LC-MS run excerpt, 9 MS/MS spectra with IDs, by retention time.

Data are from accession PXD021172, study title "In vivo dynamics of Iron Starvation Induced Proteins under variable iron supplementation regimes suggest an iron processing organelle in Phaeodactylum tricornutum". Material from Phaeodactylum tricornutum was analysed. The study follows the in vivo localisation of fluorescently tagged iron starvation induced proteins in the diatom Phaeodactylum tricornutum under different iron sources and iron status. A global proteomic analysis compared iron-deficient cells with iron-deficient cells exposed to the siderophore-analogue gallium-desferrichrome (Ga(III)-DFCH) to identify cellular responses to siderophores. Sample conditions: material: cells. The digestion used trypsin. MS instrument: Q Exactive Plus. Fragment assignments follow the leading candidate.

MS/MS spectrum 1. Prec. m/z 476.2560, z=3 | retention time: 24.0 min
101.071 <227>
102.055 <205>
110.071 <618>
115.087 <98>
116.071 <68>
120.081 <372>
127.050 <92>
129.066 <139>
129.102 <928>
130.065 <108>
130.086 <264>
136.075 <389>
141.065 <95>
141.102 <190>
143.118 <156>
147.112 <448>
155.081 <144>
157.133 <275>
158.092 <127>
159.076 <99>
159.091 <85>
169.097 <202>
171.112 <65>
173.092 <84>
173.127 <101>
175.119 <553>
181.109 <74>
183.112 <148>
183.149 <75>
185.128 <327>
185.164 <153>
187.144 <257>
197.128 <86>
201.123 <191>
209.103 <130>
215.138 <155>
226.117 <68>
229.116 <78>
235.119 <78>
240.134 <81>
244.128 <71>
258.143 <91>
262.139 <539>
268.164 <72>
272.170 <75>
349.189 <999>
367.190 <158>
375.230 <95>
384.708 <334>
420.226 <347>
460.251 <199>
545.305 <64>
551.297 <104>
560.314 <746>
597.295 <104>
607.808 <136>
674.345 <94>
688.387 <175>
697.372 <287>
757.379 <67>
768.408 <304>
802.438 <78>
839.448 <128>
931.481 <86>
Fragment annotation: y1 175.119; y4 545.305; y5 674.345; y6 802.438; y7 931.481; y9++ 551.297; b2 229.116; y1-NH3 158.092; a2 201.123; Q immonium 101.071; E immonium 102.055
Plausible peptides: {"LDPAVEKEEIQR": 0.90}
PTMs: none; Share of listed intensity explained: 13%; Protein's organism: Phaeodactylum tricornutum; Observed mass: 1425.746 Da; Order taken from the database: L1-D2, A4-V5, E9-Q11

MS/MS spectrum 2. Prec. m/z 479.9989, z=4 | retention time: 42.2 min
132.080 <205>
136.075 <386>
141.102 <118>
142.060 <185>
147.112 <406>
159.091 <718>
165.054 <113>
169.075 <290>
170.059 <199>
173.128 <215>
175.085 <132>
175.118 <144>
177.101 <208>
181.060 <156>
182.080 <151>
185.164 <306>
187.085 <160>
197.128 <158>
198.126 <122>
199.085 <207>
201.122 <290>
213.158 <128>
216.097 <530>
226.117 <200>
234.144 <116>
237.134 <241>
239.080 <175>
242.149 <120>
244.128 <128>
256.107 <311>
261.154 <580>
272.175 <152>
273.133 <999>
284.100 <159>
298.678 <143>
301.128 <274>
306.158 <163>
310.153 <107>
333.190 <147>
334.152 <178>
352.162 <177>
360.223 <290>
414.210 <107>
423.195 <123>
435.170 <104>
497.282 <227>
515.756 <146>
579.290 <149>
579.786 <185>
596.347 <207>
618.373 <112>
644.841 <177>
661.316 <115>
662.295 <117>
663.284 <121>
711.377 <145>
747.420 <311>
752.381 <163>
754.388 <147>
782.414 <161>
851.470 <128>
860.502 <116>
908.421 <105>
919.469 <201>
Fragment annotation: y1 147.112; y2 261.154; y3 360.223; y4 497.282; y5 596.347; y5++ 298.678; y6 711.377; y7 782.414; y8 919.469; y11++ 644.841; y13++ 752.381; b2 301.128; b3 414.210; b11++ 661.316; y2-NH3 244.128; y9-NH3++ 515.756; y10-H2O++ 579.290; y10-NH3++ 579.786; b2-NH3 284.100; a2 273.133; int. IS-CO 173.128; int. IS 201.122; int. SQ 216.097; int. VH 237.134; int. QI 242.149; int. DVH 352.162; int. HADV 423.195; W immonium 159.091
Plausible peptides: {"NWISQIQQHADVHVNK": 0.99}
PTMs: none; Share of listed intensity explained: 54%; Protein's organism: Phaeodactylum tricornutum; Observed mass: 1915.966 Da; Order taken from the database: N1-W2, S4-Q5, I6-Q8

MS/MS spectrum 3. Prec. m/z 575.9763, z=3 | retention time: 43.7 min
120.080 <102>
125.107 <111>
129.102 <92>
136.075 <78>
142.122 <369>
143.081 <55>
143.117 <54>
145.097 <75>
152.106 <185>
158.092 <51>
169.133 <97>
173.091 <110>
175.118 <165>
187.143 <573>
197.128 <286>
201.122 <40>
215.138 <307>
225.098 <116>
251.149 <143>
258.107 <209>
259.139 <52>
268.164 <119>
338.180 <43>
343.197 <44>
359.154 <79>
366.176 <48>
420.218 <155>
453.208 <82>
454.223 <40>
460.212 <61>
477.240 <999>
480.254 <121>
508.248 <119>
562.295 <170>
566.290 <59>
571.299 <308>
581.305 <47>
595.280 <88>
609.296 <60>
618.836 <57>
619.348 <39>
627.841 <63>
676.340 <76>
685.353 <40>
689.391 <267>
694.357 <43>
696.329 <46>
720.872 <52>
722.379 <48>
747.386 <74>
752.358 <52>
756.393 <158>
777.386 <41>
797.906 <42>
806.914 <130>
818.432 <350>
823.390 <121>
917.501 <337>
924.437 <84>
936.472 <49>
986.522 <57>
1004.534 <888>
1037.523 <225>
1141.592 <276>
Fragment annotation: y1 175.118; y4 420.218; y5 477.240; y7 689.391; y8 818.432; y9 917.501; y10 1004.534; y11 1141.592; y11++ 571.299; y12++ 627.841; y13++ 685.353; y14++ 720.872; y15++ 756.393; y16++ 806.914; b2 215.138; b7 722.379; b10 1037.523; y1-NH3 158.092; y2-NH3 259.139; y5-NH3 460.212; y10-H2O 986.522; y11-H2O++ 562.295; y12-H2O++ 618.836; y15-H2O++ 747.386; y16-H2O++ 797.906; b2-H2O 197.128; b3-H2O 268.164; b5-H2O 454.223; a2 187.143; int. AA 143.081; int. TA-CO 145.097; int. TA 173.091; int. HS 225.098; int. LH 251.149; int. AAD 258.107; int. LHS 338.180; int. TAAD 359.154; int. DLH 366.176; int. DLHS 453.208
Plausible peptides: {"LTAADLHSVEIVGGSTR": 0.99}
PTMs: none; Share of listed intensity explained: 77%; Protein's organism: Phaeodactylum tricornutum; Observed mass: 1724.907 Da; Order taken from the database: I11-V12, G14-T16

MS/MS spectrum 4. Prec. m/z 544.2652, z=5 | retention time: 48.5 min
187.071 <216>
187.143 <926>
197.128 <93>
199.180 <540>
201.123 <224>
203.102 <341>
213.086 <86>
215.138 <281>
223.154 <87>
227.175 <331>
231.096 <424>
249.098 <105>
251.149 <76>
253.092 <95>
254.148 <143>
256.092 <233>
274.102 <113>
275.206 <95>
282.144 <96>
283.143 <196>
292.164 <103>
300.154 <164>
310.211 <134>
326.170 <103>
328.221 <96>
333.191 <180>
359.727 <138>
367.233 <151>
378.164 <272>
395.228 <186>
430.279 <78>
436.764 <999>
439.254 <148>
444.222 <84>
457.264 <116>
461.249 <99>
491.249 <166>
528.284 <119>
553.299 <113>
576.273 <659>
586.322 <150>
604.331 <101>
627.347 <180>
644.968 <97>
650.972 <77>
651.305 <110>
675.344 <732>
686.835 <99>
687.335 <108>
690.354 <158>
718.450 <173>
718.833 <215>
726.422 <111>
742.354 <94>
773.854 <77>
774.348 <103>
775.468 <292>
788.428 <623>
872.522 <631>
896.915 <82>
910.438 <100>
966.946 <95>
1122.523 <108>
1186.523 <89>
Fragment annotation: y2 275.206; y4 553.299; y5 690.354; y7 910.438; y9 1186.523; y11++ 718.833; y14++ 896.915; y16+++ 650.972; b2 227.175; b3 328.221; b4 457.264; b5 604.331; y9-CH4SO 1122.523; y11-CH4SO++ 686.835; y12-H2O++ 773.854; y12-NH3++ 774.348; y16-H2O++ 966.946; b3-H2O 310.211; b4-H2O 439.254; b5-H2O 586.322; a2 199.180; int. GTD-H2O 256.092; int. GTD 274.102; int. TEF 378.164; int. LTEF 491.249; y16+++ isotope 651.305; y11-CH4SO++ isotope 687.335
Plausible peptides: {"LLTEFYGTDIQHIEM(ox)GYHDYKK": 0.99}
PTMs: oxidation on M15; Share of listed intensity explained: 30%; Protein's organism: Phaeodactylum tricornutum; Observed mass: 2716.290 Da; Order taken from the database: G7-T8, D9-Q11, H12-I13, E14-M15, G16-Y17, D19-Y20

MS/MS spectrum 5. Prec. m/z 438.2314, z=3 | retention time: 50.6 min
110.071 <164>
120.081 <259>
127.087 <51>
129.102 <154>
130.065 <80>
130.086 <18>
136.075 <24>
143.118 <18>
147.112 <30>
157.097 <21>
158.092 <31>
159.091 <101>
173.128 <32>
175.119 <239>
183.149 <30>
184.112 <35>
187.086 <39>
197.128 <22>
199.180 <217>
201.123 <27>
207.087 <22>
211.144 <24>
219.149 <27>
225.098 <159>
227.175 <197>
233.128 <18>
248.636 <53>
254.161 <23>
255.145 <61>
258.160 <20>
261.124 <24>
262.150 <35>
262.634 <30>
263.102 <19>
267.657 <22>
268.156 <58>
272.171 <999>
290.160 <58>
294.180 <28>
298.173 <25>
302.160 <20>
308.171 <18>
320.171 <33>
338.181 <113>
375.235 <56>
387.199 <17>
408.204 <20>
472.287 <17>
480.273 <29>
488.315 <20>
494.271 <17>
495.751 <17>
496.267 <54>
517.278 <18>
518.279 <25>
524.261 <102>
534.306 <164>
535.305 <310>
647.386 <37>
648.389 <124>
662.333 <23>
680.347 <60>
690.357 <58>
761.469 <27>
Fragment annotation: y1 175.119; y2 272.171; y3 387.199; y6 690.357; b2 225.098; b3 338.181; b4 524.261; b4++ 262.634; b6 680.347; y1-NH3 158.092; y2-H2O 254.161; y2-NH3 255.145; b2-H2O 207.087; b3-H2O 320.171; b6-H2O 662.333; a4 496.267; int. VG-CO 129.102; int. VG 157.097; int. SI-CO 173.128; int. SI 201.123; int. FD 263.102; H immonium 110.071; F immonium 120.081; W immonium 159.091
Plausible peptides: {"HSIWVGVFDPR": 0.99}
PTMs: none; Share of listed intensity explained: 57%; Protein's organism: Phaeodactylum tricornutum; Observed mass: 1311.672 Da; Order taken from the database: H1-S2, V7-F8

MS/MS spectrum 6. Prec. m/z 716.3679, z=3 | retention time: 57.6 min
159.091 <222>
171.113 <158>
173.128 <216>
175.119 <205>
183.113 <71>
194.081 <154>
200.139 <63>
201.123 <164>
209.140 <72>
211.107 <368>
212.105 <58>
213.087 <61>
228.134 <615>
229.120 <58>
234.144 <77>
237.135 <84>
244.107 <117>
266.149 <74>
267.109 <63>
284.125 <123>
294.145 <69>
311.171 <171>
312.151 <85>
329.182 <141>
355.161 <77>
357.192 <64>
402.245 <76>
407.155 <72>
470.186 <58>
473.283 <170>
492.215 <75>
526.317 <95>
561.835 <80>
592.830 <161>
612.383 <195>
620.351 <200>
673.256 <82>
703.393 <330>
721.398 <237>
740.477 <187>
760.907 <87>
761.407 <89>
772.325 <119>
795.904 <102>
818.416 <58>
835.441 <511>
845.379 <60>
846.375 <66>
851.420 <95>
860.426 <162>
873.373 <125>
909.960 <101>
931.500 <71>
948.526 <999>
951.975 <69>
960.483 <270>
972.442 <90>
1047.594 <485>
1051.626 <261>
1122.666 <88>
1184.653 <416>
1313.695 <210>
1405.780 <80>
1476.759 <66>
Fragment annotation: y1 175.119; y3 402.245; y4 473.283; y5 620.351; y6 721.398; y7 835.441; y8 948.526; y9 1047.594; y10 1184.653; y10++ 592.830; y11 1313.695; y12 1476.759; y13++ 795.904; y14++ 860.426; y15++ 909.960; y16++ 960.483; b2 228.134; b3 329.182; y6-H2O 703.393; y7-NH3 818.416; y8-NH3 931.500; y14-H2O++ 851.420; y16-NH3++ 951.975; b2-NH3 211.107; b3-H2O 311.171; b3-NH3 312.151; a2 200.139; int. TV-CO 173.128; int. TV-H2O 183.113; int. TV 201.123; int. HV-CO 209.140; int. VE 229.120; int. HV 237.135; int. EH 267.109; int. ENY 407.155
Plausible peptides: {"VQTVENYEHVLNTFAQVR": 0.99}
PTMs: none; Share of listed intensity explained: 70%; Protein's organism: Phaeodactylum tricornutum; Observed mass: 2146.082 Da; Order taken from the database: V1-Q2, Q16-V17

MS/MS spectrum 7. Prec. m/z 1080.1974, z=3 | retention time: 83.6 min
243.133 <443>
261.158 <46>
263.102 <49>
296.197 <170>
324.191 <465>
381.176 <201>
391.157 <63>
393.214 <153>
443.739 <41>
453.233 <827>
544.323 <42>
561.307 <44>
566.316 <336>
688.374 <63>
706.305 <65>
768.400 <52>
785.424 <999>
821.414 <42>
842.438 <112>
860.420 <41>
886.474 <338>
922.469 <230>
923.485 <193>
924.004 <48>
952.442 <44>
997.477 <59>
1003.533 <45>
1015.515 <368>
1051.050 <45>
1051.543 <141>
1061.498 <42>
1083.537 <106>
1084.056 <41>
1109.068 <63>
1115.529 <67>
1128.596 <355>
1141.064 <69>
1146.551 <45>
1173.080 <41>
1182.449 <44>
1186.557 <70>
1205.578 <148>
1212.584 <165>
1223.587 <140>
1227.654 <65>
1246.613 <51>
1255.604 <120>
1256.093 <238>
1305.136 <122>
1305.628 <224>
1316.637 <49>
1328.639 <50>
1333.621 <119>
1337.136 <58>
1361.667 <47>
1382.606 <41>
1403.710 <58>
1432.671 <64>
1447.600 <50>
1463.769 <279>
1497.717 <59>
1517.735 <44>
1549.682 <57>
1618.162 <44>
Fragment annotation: y5 544.323; y7 688.374; y8 785.424; y8++ 393.214; y9 886.474; y9++ 443.739; y10 1015.515; y11 1128.596; y12 1227.654; y17++ 923.485; y23++ 1255.604; y24++ 1337.136; b3 324.191; b4 453.233; b5 566.316; b13 1549.682; y8-NH3 768.400; y24-CH4SO++ 1305.136; a3 296.197; int. IE 243.133; y24-CH4SO++ isotope 1305.628
Plausible peptides: {"(pyro)-QVIELYTEDGM(ox)DRPFFAVIETPGSGNVVR": 0.90}
PTMs: cyclisation to pyroglutamate on the N-terminus and oxidation on M11; Share of listed intensity explained: 61%; Protein's organism: Phaeodactylum tricornutum; Observed mass: 3237.570 Da; Order taken from the database: Q1-I3, T7-D12, P14-A17, G23-S24, G25-R29

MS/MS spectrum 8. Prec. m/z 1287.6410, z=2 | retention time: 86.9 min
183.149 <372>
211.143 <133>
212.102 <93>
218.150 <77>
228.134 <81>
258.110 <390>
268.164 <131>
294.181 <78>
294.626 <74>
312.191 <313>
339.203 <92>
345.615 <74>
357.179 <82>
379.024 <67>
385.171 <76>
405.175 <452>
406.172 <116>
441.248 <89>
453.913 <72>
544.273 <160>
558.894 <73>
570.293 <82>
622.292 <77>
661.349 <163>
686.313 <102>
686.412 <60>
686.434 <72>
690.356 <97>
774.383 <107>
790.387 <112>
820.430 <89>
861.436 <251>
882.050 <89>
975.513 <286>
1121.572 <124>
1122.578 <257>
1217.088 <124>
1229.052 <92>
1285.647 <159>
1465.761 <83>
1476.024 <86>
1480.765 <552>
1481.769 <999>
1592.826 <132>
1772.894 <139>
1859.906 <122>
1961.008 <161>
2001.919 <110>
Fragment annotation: y2 218.150; y6 661.349; y7 790.387; y8 861.436; y10 1121.572; y13 1480.765; b2 258.110; b3 405.175; int. PIT-H2O 294.181; int. PIT 312.191
Plausible peptides: {"QEFPITSYQPVYFLAESLQDAK": 0.90}
PTMs: none; Share of listed intensity explained: 32%; Protein's organism: Phaeodactylum tricornutum; Observed mass: 2573.267 Da; Order taken from the database: Q1-E2, P4-Q9, P10-Y12, F13-L14, S17-D20, A21-K22

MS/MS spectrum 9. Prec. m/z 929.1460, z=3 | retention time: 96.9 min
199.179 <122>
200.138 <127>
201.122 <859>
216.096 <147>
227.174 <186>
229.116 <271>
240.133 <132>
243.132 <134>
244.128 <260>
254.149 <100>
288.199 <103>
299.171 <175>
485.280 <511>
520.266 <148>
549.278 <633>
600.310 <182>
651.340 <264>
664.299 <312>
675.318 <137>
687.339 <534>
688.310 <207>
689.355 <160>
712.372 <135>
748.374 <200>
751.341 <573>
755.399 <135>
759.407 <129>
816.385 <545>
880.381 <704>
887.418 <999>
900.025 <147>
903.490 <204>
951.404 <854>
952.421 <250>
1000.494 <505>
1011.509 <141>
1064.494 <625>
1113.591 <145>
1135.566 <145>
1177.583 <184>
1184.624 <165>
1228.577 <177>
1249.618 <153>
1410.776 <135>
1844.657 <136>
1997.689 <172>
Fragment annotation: y5 549.278; y6 664.299; y7 751.341; y8 880.381; y9 951.404; y10 1064.494; y11 1177.583; b2 229.116; b6 675.318; y5-CH4SO 485.280; y6-CH4SO 600.310; y7-CH4SO 687.339; y8-CH4SO 816.385; y9-CH4SO 887.418; y10-CH4SO 1000.494; y12-CH4SO 1184.624; a2 201.122; int. LGQ 299.171
Plausible peptides: {"DLGQNFVGTEHILLALIAESDGVAM(ox)R": 0.90}
PTMs: oxidation on M25; Share of listed intensity explained: 66%; Protein's organism: Phaeodactylum tricornutum; Observed mass: 2784.416 Da; Order taken from the database: D1-L2, G3-F6, V7-A15, G22-R26